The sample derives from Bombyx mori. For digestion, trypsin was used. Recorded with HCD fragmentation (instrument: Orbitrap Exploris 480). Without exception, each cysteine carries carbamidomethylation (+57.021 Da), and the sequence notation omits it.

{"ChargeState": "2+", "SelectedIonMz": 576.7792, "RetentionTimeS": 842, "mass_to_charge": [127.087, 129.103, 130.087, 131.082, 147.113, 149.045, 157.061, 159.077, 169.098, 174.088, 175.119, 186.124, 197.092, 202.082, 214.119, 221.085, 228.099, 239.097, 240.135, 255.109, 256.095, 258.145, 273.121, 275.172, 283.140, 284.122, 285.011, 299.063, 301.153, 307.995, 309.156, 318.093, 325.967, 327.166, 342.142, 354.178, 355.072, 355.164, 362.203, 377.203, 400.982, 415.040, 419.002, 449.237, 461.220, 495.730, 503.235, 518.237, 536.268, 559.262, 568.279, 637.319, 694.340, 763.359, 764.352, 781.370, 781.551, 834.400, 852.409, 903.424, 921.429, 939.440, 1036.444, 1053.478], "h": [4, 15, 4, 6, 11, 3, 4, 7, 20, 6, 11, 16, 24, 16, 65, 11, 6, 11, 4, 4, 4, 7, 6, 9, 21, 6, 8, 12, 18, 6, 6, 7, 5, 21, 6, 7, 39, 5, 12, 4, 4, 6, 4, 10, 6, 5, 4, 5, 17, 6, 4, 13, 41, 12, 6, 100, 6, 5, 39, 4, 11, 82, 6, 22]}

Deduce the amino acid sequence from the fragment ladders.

A neutral mass of 1151.544 Da follows from the precursor at m/z 576.7792 with charge 2+.

The y series is read from the C-terminus and starts from water plus a proton (19.018):
y1 147.113: +128.095 = K
y2 275.172: +128.059 = Q
y3 362.203: +87.031 = S
y4 449.237: +87.034 = S
y5 536.268: +87.031 = S
y6 637.319: +101.051 = T
y7 694.340: +57.021 = G
y8 781.370: +87.030 = S
y9 852.409: +71.039 = A
y10 939.440: +87.031 = S
y11 1053.478: +114.038 = N
Going from the last y ion to the whole peptide (MH+): 99.07 = V

b ions: N-terminus first, starting mass one proton (1.007):
b2 214.119: +213.112 = a gap consistent with G + R, or N + V
b3 301.153: +87.034 = S

Match: VNSASGTSSSQK, calculated mass 1151.542 Da.

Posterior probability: 0.99
Ions assigned:
781.370  y8
939.440  y10
214.119  b2
694.340  y7
852.409  y9
197.092  b2-NH3
1053.478  y11
283.140  b3-H2O
301.153  b3
536.268  y5
202.082  int(NS)
186.124  a2
129.103  y1-H2O
637.319  y6
763.359  y8-H2O
362.203  y3
921.429  y10-H2O
147.113  y1
449.237  y4
275.172  y2
258.145  y2-NH3
354.178  b4-H2O
159.077  int(SA)
273.121  int(NSA)
284.122  b3-NH3
461.220  y10-H2O^2+
131.082  int(SA-CO)
174.088  int(NS-CO)
764.352  y8-NH3
518.237  y11-H2O^2+
834.400  y9-H2O
355.164  b4-NH3
255.109  int(NSA-H2O)
130.087  y1-NH3